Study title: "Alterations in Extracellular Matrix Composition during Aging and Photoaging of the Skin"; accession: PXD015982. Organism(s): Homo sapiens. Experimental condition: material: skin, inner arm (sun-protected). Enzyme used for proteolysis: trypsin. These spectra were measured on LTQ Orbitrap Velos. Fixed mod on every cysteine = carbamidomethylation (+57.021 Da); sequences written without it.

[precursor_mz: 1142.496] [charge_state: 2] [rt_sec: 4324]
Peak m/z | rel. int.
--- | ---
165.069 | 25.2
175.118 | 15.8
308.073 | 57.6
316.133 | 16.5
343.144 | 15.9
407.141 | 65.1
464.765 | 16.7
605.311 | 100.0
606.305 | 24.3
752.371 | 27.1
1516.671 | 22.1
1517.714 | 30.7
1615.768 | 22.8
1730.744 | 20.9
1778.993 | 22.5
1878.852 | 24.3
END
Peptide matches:
1. M(ox)CVFDVESQCFLFPFGER (90%)
Modified residues: oxidation on M1
Chemical formula: C102H146N24O30S3
Theoretical neutral mass: 2282.9799 Da
Bonds covered: 7 of 17
Protein's organism: Homo sapiens
Order not shown by the fragments: M1-C2, F4-D5, E7-L12, P14-E17
Peak annotations: 175.118 y(1); 308.073 b(2); 343.144 b(3)-CH4SO; 407.141 b(3); 605.311 y(5); 752.371 y(6); 1516.671 y(12); 1615.768 y(13)